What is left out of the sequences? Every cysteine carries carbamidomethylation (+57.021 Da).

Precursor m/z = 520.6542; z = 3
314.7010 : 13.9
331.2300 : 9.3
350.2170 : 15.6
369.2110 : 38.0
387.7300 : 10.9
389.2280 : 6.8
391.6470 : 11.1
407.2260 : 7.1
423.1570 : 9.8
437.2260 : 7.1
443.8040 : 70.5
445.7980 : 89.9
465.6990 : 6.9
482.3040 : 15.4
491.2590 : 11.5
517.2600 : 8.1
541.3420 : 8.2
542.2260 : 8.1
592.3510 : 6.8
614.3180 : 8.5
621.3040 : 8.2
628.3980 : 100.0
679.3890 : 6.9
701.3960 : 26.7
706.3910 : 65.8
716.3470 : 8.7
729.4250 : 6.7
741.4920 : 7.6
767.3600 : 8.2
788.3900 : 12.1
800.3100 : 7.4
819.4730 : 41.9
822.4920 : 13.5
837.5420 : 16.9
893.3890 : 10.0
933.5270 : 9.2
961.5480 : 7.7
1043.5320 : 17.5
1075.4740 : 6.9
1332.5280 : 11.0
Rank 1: LHVLENIIPISAIK 90%
Modifications: none
Molecular formula: C73H126N18O19
Precursor mass error: -2.5 ppm
Bonds covered: 6 of 13
Protein match: Phosphatidylglycerol lysyltransferase (SAMN05444388_104400, A0A1M5N2N8)
Protein's organism: Flavobacterium johnsoniae
Precursor neutral mass: 1558.941 Da
Matched peaks:
314.7010 : 13.9 (y6²⁺)
331.2300 : 9.3 (y3)
350.2170 : 15.6 (b3)
369.2110 : 38.0 (int PISA)
387.7300 : 10.9 (unassigned)
389.2280 : 6.8 (unassigned)
391.6470 : 11.1 (unassigned)
407.2260 : 7.1 (unassigned)
423.1570 : 9.8 (unassigned)
437.2260 : 7.1 (unassigned)
443.8040 : 70.5 (unassigned)
445.7980 : 89.9 (unassigned)
465.6990 : 6.9 (unassigned)
482.3040 : 15.4 (unassigned)
491.2590 : 11.5 (unassigned)
517.2600 : 8.1 (unassigned)
541.3420 : 8.2 (unassigned)
542.2260 : 8.1 (unassigned)
592.3510 : 6.8 (b5)
614.3180 : 8.5 (unassigned)
621.3040 : 8.2 (unassigned)
628.3980 : 100.0 (y6)
679.3890 : 6.9 (unassigned)
701.3960 : 26.7 (unassigned)
706.3910 : 65.8 (b6)
716.3470 : 8.7 (unassigned)
729.4250 : 6.7 (unassigned)
741.4920 : 7.6 (y7)
767.3600 : 8.2 (unassigned)
788.3900 : 12.1 (unassigned)
800.3100 : 7.4 (unassigned)
819.4730 : 41.9 (b7)
822.4920 : 13.5 (unassigned)
837.5420 : 16.9 (y8-NH3)
893.3890 : 10.0 (unassigned)
933.5270 : 9.2 (unassigned)
961.5480 : 7.7 (unassigned)
1043.5320 : 17.5 (unassigned)
1075.4740 : 6.9 (unassigned)
1332.5280 : 11.0 (unassigned)

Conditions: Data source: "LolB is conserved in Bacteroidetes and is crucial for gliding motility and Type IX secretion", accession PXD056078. Material from Flavobacterium johnsoniae was analysed. The proteins underwent trypsin digestion. Instrument: timsTOF Pro.